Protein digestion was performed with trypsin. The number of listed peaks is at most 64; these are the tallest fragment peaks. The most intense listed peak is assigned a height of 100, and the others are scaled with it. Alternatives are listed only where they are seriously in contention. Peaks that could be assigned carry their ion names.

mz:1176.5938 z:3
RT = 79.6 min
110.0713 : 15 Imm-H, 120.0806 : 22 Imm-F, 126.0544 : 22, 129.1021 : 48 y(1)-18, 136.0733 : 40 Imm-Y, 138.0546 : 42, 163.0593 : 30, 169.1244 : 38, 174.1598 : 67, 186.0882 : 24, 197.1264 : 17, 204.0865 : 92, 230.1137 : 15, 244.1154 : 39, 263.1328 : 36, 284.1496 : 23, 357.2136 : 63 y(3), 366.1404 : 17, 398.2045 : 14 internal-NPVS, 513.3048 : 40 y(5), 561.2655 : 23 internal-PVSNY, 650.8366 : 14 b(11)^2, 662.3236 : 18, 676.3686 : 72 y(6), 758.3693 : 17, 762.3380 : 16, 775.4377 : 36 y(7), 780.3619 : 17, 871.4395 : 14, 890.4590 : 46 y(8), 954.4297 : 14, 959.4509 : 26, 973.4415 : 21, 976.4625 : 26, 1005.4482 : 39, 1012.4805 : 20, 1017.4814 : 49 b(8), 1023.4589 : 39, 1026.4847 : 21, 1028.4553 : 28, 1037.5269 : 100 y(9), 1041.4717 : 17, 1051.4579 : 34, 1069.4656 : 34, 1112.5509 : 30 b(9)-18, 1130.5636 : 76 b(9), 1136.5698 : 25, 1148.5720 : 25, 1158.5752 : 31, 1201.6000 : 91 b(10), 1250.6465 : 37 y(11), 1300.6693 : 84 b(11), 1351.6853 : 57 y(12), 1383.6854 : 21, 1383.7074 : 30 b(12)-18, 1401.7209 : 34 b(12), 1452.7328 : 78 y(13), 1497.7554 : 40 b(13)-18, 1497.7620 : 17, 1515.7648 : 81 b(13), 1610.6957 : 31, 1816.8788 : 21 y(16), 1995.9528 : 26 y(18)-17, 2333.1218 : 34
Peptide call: ENLFFTHQLAVTNPVSNYTTNVFDVYGVID(-h2o)K, 0.85
PTMs: dehydration on D30; Calculated monoisotopic mass: 3526.7409 Da; Explained intensity: 55%; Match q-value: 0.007; Neutral mass: 3526.760 Da